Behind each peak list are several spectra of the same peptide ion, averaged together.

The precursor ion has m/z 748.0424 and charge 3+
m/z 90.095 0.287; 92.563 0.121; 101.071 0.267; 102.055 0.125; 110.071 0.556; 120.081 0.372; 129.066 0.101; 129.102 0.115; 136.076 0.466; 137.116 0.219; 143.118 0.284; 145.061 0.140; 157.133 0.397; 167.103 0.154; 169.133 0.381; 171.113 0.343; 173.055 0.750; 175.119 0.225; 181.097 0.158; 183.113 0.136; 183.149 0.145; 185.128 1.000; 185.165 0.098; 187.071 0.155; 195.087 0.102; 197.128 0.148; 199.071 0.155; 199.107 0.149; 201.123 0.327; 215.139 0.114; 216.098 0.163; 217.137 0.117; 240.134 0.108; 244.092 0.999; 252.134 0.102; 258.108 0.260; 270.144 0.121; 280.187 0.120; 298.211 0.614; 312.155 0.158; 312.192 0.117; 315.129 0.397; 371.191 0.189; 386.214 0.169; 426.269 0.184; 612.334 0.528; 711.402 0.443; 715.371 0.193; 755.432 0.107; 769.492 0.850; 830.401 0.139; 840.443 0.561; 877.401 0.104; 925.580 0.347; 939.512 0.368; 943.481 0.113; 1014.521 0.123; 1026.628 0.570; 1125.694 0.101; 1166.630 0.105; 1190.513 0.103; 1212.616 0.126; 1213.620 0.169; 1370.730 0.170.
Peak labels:
* 185.128 = y1+ +R(+10)
* 298.211 = y2+ +I
* 426.269 = y3+ +Q
* 612.334 = y5+ +GE
* 711.402 = y6+ +V
* 840.443 = y7+ +E
* 939.512 = y8+ +V
* 1166.630 = y10+ +NI
* 1370.730 = y12+ +GF
* 173.055 = b2+ +DG
* 244.092 = b3+ +A
* 315.129 = b4+ +A
* 1190.513 = b12+
* 145.061 = a2+
* 216.098 = a3+
* 129.066 = int GA
* 143.118 = int LG-CO
* 171.113 = int LG
* 187.071 = int GE
* 195.087 = int HG
* 258.108 = int EQ
* 371.191 = int EQI
* 101.071 = immonium Q
* 102.055 = immonium E
* 110.071 = immonium H
* 120.081 = immonium F
* 136.076 = immonium Y
Leading candidate: DGAALGYSHGFNIVEVGEQIR(+10)
Chance of being right: 99%
Next best: nothing close
PTMs: a heavy SILAC label on R21; Cleavages seen: 13 of 20; Residues the ladder does not order: D1-G2, L5-H9, G10-F11, G17-E18

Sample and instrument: The sample was sourced from Escherichia coli. Peptide fragmentation: HCD.